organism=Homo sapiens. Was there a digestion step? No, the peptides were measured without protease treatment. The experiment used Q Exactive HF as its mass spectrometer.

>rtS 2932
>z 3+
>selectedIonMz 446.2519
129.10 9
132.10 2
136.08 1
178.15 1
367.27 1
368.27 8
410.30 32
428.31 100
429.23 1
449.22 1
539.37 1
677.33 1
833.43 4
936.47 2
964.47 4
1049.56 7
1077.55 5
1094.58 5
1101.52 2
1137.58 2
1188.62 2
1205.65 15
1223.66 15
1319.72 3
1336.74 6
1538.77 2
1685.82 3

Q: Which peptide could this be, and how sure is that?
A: REYIDRMIKI
Chance of being right: 0.99

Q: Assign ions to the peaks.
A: 132.10 y1; 136.08 Y immonium; 449.22 b3; 677.33 b5; 833.43 b6; 936.47 a7; 964.47 b7; 1049.56 a8; 1077.55 b8; 1188.62 b9-NH3; 1205.65 b9; 1336.74 precursor

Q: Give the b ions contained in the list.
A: b3, b5, b6, b7, b8 and b9.